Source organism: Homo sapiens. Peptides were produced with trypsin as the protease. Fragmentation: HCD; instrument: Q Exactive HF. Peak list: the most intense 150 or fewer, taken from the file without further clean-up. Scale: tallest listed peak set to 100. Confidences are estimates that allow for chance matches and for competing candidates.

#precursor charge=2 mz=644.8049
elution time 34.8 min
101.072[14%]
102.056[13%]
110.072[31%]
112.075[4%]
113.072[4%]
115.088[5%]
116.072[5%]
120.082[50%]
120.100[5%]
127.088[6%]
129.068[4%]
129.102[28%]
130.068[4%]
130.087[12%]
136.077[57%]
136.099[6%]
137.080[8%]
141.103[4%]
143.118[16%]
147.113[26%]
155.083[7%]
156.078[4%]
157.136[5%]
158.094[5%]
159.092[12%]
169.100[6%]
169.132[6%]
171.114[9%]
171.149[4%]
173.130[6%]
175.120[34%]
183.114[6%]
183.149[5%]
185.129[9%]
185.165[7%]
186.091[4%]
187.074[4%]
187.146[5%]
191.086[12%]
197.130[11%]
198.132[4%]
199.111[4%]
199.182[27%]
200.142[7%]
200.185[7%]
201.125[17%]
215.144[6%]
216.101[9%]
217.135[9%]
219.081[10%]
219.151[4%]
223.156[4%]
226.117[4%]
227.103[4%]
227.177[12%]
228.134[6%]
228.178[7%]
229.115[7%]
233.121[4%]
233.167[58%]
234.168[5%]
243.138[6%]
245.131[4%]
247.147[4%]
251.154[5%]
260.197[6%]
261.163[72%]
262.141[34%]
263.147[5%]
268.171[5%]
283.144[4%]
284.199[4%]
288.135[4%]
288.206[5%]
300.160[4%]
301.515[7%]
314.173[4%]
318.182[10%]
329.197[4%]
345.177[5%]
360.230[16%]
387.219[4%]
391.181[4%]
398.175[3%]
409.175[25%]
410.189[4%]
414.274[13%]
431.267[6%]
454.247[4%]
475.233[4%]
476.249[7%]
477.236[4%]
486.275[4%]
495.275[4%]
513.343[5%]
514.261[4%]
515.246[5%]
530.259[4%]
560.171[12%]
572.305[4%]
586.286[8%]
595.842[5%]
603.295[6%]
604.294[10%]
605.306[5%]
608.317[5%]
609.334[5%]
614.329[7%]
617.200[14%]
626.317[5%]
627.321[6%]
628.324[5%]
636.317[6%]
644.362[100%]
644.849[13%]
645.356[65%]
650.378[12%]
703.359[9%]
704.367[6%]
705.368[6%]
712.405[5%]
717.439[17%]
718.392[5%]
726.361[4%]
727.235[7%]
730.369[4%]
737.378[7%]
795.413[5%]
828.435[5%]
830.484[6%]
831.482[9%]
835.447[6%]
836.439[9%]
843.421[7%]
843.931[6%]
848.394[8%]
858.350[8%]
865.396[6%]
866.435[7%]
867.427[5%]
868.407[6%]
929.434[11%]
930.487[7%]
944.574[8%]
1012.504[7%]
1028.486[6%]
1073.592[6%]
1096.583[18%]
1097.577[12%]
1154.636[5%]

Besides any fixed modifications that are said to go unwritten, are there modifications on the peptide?
Yes. The peptide carries the following: trioxidation on C8 and oxidation on M9.

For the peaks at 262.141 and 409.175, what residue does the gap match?
The gap is 147.034, which matches methionine (M) with oxidation, residue mass 147.035.

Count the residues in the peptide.
11 residues.

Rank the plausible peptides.
#1 LFVALQGC[Trioxidation]M[Oxidation]DK (90%)

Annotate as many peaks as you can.
261.163 → b2
233.167 → a2
120.082 → imm. F
262.141 → y2
129.102 → y1-H2O
147.113 → y1
409.175 → y3
360.230 → b3
617.200 → y5
101.072 → imm. Q
130.087 → y1-NH3
560.171 → y4
318.182 → FVA internal
727.235 → y6-H2O
431.267 → b4
234.168 → a2 isotope
263.147 → y2 isotope
345.177 → y3-CH4SO
712.405 → b7-NH3
284.199 → VAL internal

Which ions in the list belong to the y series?
y1, y2, y3, y4 and y5.

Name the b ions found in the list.
b2, b3 and b4.

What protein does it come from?
Very long-chain specific acyl-CoA dehydrogenase, mitochondrial (ACADVL, P49748), residues 470 to 480.